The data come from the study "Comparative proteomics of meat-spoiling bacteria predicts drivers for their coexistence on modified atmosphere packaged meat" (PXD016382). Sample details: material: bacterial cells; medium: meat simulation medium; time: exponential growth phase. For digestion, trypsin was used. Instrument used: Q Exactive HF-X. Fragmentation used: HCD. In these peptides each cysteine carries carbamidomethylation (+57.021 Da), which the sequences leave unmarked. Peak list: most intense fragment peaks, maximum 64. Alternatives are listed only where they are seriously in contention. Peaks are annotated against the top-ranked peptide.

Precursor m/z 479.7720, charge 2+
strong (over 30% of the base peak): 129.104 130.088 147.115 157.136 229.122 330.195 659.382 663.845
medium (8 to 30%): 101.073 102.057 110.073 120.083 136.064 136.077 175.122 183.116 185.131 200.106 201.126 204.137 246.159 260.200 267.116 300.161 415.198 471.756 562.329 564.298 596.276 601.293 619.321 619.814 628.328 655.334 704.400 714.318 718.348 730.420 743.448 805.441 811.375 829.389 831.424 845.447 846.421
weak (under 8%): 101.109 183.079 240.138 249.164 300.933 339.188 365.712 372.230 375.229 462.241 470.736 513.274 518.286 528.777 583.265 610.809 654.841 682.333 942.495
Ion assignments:
147.12  y1
562.33  y6
659.38  y7
330.20  y7²⁺
730.42  y8
365.71  y8²⁺
845.45  y9
229.12  b2
300.16  b3
129.10  y1-H2O
130.09  y1-NH3
201.13  a2
513.27  internal PSGTAV
101.11  K immonium
Putative IDs: {"LDAPSGTAVK": "secure, 99%"}
Modifications: none
Theoretical neutral mass: 957.5131 Da
Intensity explained: 42%
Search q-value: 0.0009
Protein: 4-hydroxy-tetrahydrodipicolinate reductase (dapB, A0A291KI08)
Location: 161-170
Species: Brochothrix thermosphacta
Order not shown by the fragments: S5-V9